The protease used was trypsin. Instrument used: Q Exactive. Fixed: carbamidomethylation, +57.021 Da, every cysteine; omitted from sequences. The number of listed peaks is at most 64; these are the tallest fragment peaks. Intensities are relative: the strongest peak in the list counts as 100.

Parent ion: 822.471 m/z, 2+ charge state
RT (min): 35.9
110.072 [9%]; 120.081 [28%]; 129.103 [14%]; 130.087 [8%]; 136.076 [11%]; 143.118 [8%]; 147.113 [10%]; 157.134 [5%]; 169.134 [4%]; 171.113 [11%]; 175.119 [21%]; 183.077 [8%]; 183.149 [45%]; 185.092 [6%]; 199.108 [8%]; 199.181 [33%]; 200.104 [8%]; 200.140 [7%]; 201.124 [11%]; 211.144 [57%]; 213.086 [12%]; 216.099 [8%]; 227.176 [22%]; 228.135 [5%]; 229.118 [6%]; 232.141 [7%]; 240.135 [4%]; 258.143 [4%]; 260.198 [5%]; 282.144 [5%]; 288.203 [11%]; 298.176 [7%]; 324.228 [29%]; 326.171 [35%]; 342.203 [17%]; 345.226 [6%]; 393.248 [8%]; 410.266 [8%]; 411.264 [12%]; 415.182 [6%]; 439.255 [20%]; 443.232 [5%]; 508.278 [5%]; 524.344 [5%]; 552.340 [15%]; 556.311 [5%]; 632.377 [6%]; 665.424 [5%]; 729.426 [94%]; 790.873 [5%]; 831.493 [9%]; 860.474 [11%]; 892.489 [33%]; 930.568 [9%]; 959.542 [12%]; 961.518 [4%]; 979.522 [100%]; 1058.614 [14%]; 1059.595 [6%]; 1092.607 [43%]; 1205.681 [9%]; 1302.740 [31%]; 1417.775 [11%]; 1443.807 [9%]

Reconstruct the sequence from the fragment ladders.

The precursor sits at m/z 822.471 with charge 2+, so the neutral mass is 1642.927 Da.

y series, read from the C-terminus, starting from water plus a proton (19.018):
y1 175.119: +156.101 = R
y2 232.141: +57.022 = G
y3 345.226: +113.085 = L/I
y? 632.377: +287.151 = a gap that could be M + R
y? 729.426: +97.049 = P
y? 892.489: +163.063 = Y
y? 979.522: +87.033 = S
y? 1092.607: +113.085 = L/I
y? 1205.681: +113.074 = L/I
y? 1302.740: +97.059 = P
y? 1417.775: +115.035 = D
How far from the last y ion to MH+? 226.16 = tentatively L/I + L/I

Series: b; read from: N-terminus; start: a proton (1.007):
b2 227.176: +226.169 = tentatively L/I + L/I
b3 342.203: +115.027 = D
b4 439.255: +97.052 = P
b5 552.340: +113.085 = L/I
b6 665.424: +113.084 = L/I

The steps fix <226.169>DPLLSYP<287.151>LGR, where a mass stands for residues that they leave open. L is written for L/I.

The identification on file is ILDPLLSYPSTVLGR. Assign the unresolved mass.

226.169: IL, 226.168 by calculation
287.151: STV, 287.148 by calculation
Total: 1642.929 Da calculated, 1642.927 Da from the precursor.

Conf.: very strong
Annotation: 175.119 [y1] | 232.141 [y2] | 345.226 [y3] | 632.377 [y6] | 729.426 [y7] | 892.489 [y8] | 979.522 [y9] | 1092.607 [y10] | 1205.681 [y11] | 1302.740 [y12] | 1417.775 [y13] | 227.176 [b2] | 342.203 [b3] | 439.255 [b4] | 552.340 [b5] | 665.424 [b6] | 961.518 [y9-H2O] | 199.181 [a2] | 411.264 [a4] | 524.344 [a5] | 143.118 [internal-LG-CO] | 171.113 [internal-LG] | 183.149 [internal-PL-CO] | 185.092 [internal-PS] | 201.124 [internal-LS] | 211.144 [internal-PL] | 213.086 [internal-DP] | 229.118 [internal-LD] | 324.228 [internal-PLL] | 326.171 [internal-LDP] | 136.076 [imm. Y]